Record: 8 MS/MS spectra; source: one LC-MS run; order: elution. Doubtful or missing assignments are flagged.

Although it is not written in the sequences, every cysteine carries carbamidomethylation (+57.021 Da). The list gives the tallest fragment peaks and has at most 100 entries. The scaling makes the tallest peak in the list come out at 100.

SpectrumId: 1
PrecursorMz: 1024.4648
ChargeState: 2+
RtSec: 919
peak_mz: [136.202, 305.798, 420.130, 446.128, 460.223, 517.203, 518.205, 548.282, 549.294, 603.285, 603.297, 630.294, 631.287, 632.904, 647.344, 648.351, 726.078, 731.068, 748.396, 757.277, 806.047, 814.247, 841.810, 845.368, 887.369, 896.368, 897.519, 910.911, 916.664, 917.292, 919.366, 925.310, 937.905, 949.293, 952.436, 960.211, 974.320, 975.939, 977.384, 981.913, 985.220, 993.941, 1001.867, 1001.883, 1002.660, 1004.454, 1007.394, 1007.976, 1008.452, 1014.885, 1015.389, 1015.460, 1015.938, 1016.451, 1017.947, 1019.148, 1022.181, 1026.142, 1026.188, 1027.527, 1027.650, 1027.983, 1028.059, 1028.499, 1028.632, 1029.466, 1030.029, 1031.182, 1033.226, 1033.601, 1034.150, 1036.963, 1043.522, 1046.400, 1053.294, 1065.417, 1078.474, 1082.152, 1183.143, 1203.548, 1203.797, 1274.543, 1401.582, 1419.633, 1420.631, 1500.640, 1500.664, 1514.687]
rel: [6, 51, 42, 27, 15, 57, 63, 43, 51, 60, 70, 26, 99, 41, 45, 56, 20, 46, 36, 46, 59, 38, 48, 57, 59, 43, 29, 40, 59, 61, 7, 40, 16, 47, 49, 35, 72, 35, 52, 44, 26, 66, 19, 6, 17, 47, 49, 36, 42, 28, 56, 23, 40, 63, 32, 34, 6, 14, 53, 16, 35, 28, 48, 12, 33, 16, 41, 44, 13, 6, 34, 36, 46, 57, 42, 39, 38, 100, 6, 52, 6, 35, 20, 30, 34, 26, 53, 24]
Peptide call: VECQISQCGTHTVCQLK, 90%
Calculated monoisotopic mass: 2046.9285 Da
Error: -6.6 ppm
Order not shown by the fragments: V1-Q4, S6-Q7, G9-H11, C14-K17
Matched peaks:
b4	517.203
y4	548.282
b5	630.294
y5	647.344
y6	748.396
b7	845.368
parent-18^2+	1015.460
parent-17^2+	1015.938
y9	1043.522
y10	1203.548
b12	1401.582
b13	1500.664
y13-17	1514.687

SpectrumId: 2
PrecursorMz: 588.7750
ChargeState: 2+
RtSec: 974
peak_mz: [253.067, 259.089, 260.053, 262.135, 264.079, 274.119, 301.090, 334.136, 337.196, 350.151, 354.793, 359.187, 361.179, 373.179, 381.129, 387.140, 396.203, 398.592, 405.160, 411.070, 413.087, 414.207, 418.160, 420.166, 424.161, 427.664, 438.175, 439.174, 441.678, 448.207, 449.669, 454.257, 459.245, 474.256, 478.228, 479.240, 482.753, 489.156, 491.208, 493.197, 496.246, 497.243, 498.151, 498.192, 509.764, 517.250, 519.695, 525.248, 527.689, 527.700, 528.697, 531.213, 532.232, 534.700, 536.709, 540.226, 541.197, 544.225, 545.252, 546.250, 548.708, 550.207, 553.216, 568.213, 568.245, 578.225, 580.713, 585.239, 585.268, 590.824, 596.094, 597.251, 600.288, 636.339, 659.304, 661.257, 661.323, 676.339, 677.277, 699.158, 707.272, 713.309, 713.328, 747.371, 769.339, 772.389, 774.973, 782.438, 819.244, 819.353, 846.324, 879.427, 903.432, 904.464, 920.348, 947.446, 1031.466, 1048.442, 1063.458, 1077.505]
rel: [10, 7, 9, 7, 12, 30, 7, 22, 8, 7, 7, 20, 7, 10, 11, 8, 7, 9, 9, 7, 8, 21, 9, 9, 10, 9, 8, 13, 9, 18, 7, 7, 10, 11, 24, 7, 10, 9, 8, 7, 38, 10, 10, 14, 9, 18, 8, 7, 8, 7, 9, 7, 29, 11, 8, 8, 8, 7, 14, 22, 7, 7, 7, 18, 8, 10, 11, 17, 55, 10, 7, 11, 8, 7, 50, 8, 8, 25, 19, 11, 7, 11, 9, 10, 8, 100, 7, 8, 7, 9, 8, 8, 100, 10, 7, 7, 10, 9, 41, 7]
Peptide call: LCMLYHPDK, 99%
Calculated monoisotopic mass: 1175.5467 Da
Error: -9.6 ppm
Order not shown by the fragments: D8-K9
Matched peaks:
y2	262.135
b2	274.119
y3	359.187
b3	405.160
internal LYH	414.207
y4-18	478.228
y4	496.246
y8^2+	532.232
internal MLYH	545.252
y5	659.304
y6	772.389
y7	903.432
y8	1063.458

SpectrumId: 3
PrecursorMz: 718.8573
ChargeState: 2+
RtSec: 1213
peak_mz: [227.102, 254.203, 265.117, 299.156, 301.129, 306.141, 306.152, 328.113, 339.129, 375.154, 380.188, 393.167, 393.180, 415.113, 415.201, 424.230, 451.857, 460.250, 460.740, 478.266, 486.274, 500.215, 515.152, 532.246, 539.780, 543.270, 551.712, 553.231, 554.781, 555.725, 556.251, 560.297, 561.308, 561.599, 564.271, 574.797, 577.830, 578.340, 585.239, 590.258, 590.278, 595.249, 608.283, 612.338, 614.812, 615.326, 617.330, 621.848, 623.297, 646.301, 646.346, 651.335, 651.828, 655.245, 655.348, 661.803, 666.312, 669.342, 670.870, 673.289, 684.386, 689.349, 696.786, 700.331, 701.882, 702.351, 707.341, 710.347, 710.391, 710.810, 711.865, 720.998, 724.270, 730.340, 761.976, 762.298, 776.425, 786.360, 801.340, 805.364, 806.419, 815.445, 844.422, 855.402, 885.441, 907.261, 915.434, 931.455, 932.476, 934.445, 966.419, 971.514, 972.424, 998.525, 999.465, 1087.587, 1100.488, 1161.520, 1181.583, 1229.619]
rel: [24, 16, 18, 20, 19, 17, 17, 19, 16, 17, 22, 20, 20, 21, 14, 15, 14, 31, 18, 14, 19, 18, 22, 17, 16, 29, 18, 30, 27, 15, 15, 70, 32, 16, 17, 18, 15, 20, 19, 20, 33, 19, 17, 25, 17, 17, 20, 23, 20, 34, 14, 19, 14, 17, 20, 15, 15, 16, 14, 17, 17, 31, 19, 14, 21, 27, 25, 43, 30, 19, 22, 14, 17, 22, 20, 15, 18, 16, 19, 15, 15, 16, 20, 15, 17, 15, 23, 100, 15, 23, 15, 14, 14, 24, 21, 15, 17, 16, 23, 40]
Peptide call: [Gln->pyro-Glu]-QPPSISHFGENIK, 99%
Calculated monoisotopic mass: 1435.7096 Da
Error: -6.6 ppm
Order not shown by the fragments: Q1-P2, N11-K13
Matched peaks:
b3	306.141
b4	393.180
b10^2+	532.246
y5-17	543.270
y5	560.297
y11^2+	614.812
y6-18	689.349
a7	702.351
parent-17^2+	710.347
b7	730.340
y7	844.422
y8	931.455
b9	934.445

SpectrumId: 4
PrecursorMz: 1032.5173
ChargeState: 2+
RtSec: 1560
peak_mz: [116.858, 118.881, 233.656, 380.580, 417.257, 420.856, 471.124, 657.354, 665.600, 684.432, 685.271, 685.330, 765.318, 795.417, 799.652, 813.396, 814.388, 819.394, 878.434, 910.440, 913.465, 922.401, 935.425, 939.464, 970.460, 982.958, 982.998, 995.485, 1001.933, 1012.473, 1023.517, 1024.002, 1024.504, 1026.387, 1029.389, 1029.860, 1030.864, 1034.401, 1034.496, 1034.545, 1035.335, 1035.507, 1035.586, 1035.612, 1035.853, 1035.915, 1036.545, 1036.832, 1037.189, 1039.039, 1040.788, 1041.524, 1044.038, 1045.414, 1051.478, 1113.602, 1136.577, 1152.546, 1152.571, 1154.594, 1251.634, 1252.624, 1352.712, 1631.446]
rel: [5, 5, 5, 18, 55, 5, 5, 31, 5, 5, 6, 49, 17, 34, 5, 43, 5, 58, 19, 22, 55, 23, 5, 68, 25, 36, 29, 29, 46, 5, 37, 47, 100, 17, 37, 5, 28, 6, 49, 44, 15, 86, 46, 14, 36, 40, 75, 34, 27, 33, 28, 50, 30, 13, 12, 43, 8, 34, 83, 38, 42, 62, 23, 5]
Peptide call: VSQLQEQVELDQNHLQR, 90%
Calculated monoisotopic mass: 2063.0396 Da
Error: -9.5 ppm
Order not shown by the fragments: Q3-Q7, Q12-R17
Matched peaks:
y6	795.417
b7	813.396
y7	910.440
y15^2+	939.464
y16^2+	982.998
y8	1023.517
parent-17^2+	1024.002
b9-17	1024.504
b9	1041.524
b10-18	1136.577
y9	1152.571
b10	1154.594
y10	1251.634
b11-17	1252.624

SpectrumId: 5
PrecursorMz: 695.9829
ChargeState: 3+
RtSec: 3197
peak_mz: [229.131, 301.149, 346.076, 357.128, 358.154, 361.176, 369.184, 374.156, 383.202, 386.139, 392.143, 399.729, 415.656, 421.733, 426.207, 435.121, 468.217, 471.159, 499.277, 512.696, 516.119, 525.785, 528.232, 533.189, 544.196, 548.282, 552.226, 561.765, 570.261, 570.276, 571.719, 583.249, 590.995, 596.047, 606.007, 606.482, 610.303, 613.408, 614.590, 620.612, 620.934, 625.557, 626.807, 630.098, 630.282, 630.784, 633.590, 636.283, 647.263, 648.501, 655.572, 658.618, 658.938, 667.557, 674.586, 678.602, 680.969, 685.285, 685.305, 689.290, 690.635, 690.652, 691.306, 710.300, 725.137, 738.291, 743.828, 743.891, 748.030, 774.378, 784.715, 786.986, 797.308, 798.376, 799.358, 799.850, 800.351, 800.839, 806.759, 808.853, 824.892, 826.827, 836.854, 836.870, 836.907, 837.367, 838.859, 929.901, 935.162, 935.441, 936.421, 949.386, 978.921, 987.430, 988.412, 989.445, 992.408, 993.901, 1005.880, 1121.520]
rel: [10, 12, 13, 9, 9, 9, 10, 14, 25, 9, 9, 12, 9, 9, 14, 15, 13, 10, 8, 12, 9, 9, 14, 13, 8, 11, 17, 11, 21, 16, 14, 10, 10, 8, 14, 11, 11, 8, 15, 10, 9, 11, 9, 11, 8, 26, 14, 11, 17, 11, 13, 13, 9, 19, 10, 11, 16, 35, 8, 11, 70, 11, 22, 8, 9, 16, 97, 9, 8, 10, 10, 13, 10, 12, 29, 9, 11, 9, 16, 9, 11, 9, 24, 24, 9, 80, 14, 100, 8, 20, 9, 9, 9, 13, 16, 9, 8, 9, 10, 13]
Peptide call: LNWGEPMHWHIDMYTR, 65%; LNWGEPMHWHLDMYTR, 30%
Matched peaks, taking the likeliest candidate:
y7^2+	468.217
y4	570.276
b5-17	583.249
b10-17^2+	636.283
y5	685.305
y11^2+	743.828
y6	798.376
y12-18^2+	799.358
y12-17^2+	799.850
y12-17^2+ iso1	800.351
y13^2+	836.870
y14^2+	929.901
y7	935.441
y8	1121.520

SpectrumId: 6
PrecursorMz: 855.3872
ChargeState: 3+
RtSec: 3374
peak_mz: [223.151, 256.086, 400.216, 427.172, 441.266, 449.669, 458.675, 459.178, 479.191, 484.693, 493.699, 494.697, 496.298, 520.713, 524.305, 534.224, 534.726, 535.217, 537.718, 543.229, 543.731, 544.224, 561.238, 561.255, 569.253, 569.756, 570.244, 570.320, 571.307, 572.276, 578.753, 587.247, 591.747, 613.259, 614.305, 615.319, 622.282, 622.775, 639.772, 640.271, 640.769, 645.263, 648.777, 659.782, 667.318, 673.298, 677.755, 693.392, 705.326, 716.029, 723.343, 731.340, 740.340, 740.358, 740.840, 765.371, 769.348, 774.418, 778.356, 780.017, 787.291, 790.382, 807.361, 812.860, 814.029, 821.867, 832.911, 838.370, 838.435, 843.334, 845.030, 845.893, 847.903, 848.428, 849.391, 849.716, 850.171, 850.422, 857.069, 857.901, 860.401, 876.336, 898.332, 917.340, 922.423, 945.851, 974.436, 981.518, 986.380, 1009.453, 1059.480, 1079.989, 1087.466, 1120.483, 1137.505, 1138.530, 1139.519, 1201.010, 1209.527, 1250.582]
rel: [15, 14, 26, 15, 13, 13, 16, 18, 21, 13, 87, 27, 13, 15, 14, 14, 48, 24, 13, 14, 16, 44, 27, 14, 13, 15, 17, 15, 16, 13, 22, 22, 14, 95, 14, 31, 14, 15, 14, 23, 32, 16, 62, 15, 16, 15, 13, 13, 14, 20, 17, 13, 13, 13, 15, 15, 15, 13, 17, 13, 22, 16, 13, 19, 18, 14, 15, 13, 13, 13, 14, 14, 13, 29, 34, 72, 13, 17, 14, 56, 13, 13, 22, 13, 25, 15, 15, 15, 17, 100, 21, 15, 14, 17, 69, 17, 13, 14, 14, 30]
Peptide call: QTMSHDSQAVASALQSCFSHLMK, 99%
Calculated monoisotopic mass: 2563.1618 Da
Error: -8.6 ppm
Order not shown by the fragments: Q1-S7, Q8-A9, C17-F18, S19-H20, L21-M22
Matched peaks:
internal SALQ	400.216
b8-17^2+	449.669
b9-18^2+	484.693
b9^2+	493.699
b10-18^2+	534.224
b10-17^2+	534.726
b10^2+	543.229
b10^2+ iso1	543.731
y9^2+	569.253
b11-18^2+	569.756
b11-17^2+	570.244
b11^2+	578.753
b12-18^2+	613.259
y5	615.319
b12^2+	622.282
b13-18^2+	648.777
b14-18^2+	705.326
y13-18^2+	731.340
y13^2+	740.358
b15-18^2+	769.348
b15^2+	778.356
b7	787.291
b16-18^2+	812.860
b16^2+	821.867
parent-18^3+	849.391
parent-17^3+	849.716
b8-17	898.332
y7	922.423
b9	986.380
y8	1009.453
b20^2+	1087.466
y9-17	1120.483
y9	1137.505
b22-17^2+	1201.010
b22^2+	1209.527
y10	1250.582

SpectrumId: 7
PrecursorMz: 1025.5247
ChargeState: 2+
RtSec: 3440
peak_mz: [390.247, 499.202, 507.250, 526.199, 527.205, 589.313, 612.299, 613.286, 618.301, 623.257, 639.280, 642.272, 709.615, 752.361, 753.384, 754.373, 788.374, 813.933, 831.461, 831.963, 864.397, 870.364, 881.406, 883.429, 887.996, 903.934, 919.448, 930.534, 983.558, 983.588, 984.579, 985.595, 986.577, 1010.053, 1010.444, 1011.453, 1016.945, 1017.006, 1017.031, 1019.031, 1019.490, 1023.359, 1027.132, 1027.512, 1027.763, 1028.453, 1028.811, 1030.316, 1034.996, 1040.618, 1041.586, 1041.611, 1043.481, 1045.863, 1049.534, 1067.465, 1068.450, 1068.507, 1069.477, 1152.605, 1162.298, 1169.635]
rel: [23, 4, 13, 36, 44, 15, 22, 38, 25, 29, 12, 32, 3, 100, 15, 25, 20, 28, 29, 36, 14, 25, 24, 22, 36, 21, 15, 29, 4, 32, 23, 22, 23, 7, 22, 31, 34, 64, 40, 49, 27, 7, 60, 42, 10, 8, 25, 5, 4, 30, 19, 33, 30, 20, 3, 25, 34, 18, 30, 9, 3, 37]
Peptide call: CDLHLLEEGPPVTTVLTR, 90%
Calculated monoisotopic mass: 2049.0565 Da
Error: -10.5 ppm
Order not shown by the fragments: C1-D2, P10-R18
Matched peaks:
b4	526.199
b5	639.280
b6	752.361
y15^2+	831.461
y15^2+ iso1	831.963
b7	881.406
y16^2+	887.996
y9	983.588
b8	1010.444
parent-17^2+	1017.006
b9	1067.465
y11-17	1152.605
y11	1169.635

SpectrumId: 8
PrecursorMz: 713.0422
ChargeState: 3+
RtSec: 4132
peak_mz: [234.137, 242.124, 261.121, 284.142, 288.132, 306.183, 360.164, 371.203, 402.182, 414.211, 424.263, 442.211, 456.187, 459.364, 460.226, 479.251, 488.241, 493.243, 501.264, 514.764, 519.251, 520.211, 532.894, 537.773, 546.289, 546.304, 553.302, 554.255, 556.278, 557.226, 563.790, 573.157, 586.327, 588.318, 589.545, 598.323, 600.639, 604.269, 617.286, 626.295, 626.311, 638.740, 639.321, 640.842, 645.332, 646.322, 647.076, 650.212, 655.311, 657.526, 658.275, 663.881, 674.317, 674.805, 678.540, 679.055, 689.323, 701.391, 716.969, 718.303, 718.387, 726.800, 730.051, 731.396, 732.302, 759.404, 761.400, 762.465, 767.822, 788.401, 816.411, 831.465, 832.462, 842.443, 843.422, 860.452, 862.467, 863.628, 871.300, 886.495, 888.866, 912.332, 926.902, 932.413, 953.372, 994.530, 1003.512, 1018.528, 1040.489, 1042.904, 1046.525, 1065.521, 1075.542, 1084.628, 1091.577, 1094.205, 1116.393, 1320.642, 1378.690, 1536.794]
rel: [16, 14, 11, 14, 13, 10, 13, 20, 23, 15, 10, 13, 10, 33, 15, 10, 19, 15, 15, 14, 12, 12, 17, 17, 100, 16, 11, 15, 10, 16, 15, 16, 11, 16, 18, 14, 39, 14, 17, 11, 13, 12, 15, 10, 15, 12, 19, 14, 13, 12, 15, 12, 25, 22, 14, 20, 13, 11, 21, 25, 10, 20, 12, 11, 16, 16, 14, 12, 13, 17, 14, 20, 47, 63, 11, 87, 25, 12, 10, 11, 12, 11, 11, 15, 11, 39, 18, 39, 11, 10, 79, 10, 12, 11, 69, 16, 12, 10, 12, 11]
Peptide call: RPGIYTATWPYLNWIASK, 90%
Calculated monoisotopic mass: 2136.1156 Da
Error: -5.1 ppm
Order not shown by the fragments: R1-I4, Y5-A7, N13-K18
Matched peaks:
b7-18^2+	371.203
internal LNW	414.211
b4	424.263
b9-18^2+	514.764
y9-17^2+	537.773
y9^2+	546.304
b10-17^2+	563.790
y5-18	586.327
y10^2+	639.321
y6	718.387
b7	759.404
y7	831.465
a8	832.462
b8-18	842.443
b8-17	843.422
b8	860.452
y8	994.530
b9	1046.525
y9	1091.577
y11	1378.690

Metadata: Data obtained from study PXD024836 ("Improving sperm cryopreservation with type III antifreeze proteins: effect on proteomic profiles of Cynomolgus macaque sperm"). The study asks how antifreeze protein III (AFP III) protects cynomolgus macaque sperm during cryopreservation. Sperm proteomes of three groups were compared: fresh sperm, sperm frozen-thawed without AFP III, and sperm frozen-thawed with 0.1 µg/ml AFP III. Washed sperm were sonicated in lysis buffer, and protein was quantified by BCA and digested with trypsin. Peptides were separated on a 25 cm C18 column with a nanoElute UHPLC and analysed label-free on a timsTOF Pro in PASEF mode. Conditions of this sample: organism: Macaca fascicularis; material: sperm. Protease for the digest: trypsin. What were the spectra measured on? timsTOF Pro.